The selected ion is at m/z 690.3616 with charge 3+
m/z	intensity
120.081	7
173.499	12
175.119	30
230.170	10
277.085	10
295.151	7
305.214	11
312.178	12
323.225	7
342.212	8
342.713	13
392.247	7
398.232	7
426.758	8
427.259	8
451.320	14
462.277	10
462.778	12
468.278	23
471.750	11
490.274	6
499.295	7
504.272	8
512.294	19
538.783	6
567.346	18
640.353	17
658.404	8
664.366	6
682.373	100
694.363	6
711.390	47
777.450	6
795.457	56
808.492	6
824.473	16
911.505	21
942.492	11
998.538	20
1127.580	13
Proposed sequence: [+304.2071]-YVDLM[+15.9949]ESSIAQSIHR (prob. 99%)
Modifications: a TMTpro tag on the N-terminus and oxidation on M5
Molecular formula: C83[13C]7H146N22[15N]2O29S
Monoisotopic mass: 2068.0584 Da
Precursor error: +2.2 ppm
Explained intensity: 71%
Protein match: Calcium-dependent secretion activator 1 (Cadps, Q62717)
Location: 969-983
Residues the ladder does not order: S12-I13
Peak labels:
120.081	7	?
173.499	12	?
175.119	30	y1
230.170	10	?
277.085	10	internal-M[+15.9949]E
295.151	7	y2-NH3
305.214	11	cleaved tag
312.178	12	y2
323.225	7	?
342.212	8	?
342.713	13	?
392.247	7	?
398.232	7	?
426.758	8	?
427.259	8	?
451.320	14	?
462.277	10	?
462.778	12	?
468.278	23	b1
471.750	11	?
490.274	6	?
499.295	7	?
504.272	8	?
512.294	19	y4
538.783	6	?
567.346	18	b2
640.353	17	y5
658.404	8	?
664.366	6	b3-H2O
682.373	100	b3
694.363	6	?
711.390	47	y6
777.450	6	b4-H2O
795.457	56	b4
808.492	6	?
824.473	16	y7
911.505	21	y8
942.492	11	b5
998.538	20	y9
1127.580	13	y10

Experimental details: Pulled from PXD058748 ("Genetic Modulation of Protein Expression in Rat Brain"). In terms of species, the sample is from Rattus norvegicus. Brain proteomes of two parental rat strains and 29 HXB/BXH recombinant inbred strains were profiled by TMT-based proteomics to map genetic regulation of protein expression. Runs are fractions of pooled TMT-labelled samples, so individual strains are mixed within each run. The sample: material: whole brain. Protein digestion was performed with trypsin. Mass spectrometer Orbitrap Fusion, fragmentation HCD.